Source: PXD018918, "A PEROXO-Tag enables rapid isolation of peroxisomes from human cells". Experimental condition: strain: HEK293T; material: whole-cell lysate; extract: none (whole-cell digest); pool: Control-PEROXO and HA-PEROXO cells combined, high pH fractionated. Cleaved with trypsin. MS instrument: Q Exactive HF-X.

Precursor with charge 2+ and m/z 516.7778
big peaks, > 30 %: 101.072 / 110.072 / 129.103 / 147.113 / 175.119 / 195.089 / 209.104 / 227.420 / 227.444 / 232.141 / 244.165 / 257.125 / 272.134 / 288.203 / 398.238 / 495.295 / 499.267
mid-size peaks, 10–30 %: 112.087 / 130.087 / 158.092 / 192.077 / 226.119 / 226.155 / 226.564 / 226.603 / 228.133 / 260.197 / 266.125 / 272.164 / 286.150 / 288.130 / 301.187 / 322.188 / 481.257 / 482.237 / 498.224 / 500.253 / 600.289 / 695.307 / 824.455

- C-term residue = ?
  K, lysine.

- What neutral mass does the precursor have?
  First m/z − 1.00728, then × 2: 1031.541 Da.

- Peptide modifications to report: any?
  None.

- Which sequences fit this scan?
  AHLSEPPPGK, probability 99%

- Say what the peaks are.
  * 110.072 = immonium H
* 129.103 = y1-H2O
* 130.087 = y1-NH3
* 147.113 = y1
* 209.104 = b2
* 301.187 = y3
* 322.188 = b3
* 398.238 = y4
* 481.257 = y9^2+
* 495.295 = y5
* 824.455 = y8